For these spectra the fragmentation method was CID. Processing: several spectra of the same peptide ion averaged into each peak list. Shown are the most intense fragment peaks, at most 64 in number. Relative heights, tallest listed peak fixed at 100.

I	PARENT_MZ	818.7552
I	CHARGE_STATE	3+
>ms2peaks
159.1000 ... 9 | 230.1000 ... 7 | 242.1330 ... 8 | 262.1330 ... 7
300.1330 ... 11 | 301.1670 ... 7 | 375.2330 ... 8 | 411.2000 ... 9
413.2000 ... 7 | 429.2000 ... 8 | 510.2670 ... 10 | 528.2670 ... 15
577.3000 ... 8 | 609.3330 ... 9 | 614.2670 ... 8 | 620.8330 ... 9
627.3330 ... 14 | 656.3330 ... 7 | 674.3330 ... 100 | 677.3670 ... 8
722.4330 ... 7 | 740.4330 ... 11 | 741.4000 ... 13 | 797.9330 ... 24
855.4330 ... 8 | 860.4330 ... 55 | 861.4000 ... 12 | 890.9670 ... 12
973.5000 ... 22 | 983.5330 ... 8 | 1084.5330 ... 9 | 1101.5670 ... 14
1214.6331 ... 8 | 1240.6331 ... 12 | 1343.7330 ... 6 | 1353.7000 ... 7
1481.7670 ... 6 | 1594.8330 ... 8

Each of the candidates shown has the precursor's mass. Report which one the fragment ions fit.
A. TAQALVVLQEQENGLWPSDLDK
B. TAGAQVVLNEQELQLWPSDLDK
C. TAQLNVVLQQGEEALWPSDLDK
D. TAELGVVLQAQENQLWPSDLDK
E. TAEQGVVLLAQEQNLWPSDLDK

B = TAGAQVVLNEQELQLWPSDLDK.

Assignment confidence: almost certain, 99%
Fragment assignments: 262.13 y2+, 375.23 y3+, 577.30 y5+, 674.33 y6+, 860.43 y7+, 973.50 y8+, 1101.57 y9+, 1214.63 y10+, 1343.73 y11+, 429.20 b5+, 528.27 b6+, 627.33 b7+, 740.43 b8+, 983.53 b10+, 1240.63 b12+, 1353.70 b13+, 1481.77 b14+, 1594.83 b15+, 656.33 y6-H2O+, 1084.53 y9-NH3+, 411.20 b5-H2O+, 510.27 b6-H2O+, 609.33 b7-H2O+, 722.43 b8-H2O+, 413.20 internal-PSDL